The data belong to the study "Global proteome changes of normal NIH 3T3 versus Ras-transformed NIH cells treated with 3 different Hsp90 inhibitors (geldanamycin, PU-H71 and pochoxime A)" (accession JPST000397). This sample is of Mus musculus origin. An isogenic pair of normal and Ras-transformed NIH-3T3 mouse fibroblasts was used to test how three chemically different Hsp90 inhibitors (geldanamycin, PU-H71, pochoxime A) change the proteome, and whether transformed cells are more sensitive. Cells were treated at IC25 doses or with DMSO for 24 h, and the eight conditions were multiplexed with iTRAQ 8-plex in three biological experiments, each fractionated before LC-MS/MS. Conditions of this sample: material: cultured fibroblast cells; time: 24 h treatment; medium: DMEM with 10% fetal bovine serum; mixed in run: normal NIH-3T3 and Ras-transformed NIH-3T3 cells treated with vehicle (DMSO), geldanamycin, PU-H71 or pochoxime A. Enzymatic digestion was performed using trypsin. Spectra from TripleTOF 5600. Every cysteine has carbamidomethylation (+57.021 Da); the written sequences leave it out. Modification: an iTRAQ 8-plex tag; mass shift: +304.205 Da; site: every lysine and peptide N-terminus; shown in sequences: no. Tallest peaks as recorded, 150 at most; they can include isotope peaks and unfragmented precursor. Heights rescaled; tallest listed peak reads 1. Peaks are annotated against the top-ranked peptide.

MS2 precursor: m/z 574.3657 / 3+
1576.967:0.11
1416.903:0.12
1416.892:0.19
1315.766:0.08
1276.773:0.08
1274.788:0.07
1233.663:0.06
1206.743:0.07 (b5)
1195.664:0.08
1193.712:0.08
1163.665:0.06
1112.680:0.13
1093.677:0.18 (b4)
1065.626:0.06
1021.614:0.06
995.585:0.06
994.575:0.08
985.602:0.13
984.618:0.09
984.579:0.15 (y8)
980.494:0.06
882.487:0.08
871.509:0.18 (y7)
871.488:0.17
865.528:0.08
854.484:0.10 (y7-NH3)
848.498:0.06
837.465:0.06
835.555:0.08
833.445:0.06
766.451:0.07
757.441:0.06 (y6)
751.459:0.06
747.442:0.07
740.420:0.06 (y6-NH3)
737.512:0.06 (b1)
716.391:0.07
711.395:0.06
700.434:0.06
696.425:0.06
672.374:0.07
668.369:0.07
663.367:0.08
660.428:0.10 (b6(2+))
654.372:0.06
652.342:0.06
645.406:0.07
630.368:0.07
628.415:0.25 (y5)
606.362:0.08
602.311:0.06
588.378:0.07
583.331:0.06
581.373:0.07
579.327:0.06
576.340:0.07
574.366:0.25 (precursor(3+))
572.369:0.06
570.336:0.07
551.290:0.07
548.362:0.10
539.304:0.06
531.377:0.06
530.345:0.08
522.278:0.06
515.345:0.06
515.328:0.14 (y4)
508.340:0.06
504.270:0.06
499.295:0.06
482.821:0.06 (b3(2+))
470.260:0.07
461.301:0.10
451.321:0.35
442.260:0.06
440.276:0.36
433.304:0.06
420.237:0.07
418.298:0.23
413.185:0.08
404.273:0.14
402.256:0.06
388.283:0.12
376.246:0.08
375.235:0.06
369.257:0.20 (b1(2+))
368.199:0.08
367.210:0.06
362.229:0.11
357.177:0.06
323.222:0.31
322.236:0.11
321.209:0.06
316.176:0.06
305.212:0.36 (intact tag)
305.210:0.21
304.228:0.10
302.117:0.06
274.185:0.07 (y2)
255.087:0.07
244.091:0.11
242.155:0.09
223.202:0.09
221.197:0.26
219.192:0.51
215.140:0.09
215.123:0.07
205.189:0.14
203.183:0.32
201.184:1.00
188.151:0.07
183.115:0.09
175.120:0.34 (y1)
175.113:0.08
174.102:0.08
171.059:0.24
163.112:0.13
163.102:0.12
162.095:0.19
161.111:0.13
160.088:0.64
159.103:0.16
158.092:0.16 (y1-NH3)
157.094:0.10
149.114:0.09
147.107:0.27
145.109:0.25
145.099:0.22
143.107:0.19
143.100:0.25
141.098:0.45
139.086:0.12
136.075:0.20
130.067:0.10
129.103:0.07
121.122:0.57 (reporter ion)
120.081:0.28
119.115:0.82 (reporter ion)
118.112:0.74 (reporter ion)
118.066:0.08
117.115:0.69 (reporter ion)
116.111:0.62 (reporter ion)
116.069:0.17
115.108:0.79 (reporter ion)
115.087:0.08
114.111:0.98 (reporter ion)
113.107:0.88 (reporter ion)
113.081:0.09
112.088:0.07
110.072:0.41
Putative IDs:
1) KLNEILQVR, probable
Calculated monoisotopic mass: 1720.0821 Da
Matched intensity: 36%
Bond coverage: 8 of 8
Order taken from the database: none